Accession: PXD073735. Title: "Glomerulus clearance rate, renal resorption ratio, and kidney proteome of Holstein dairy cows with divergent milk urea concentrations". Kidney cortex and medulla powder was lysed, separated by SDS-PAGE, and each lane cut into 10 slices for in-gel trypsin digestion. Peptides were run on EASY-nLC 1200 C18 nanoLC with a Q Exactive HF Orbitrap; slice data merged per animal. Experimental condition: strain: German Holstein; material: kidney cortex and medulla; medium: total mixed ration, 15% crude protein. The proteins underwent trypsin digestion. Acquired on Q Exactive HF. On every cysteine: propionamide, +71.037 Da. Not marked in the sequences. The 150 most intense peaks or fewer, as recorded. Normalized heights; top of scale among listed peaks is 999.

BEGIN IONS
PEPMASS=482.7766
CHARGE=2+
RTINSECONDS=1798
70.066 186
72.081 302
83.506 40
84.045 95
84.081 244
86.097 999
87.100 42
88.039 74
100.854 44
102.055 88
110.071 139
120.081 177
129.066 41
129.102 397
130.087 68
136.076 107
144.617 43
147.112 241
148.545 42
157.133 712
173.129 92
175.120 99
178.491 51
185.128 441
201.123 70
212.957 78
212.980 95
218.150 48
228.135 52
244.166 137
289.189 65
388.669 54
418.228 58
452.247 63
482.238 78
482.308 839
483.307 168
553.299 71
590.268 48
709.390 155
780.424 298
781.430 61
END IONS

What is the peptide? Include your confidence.
1) ALAGVTYAAK [99%]

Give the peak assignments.
147.112 [y1 +K] | 218.150 [y2 +A] | 289.189 [y3 +A] | 452.247 [y4 +Y] | 553.299 [y5 +T] | 709.390 [y7 +GV] | 780.424 [y8 +A] | 185.128 [b2 +AL] | 129.102 [y1-H2O] | 130.087 [y1-NH3] | 201.123 [y2-NH3] | 157.133 [a2] | 129.066 [int(AG)] | 228.135 [int(AGV)] | 72.081 [imm V] | 84.081 [imm K-NH3] | 86.097 [imm L/I] | 136.076 [imm Y] | 87.100 [imm L/I 13C] | 781.430 [y8 13C]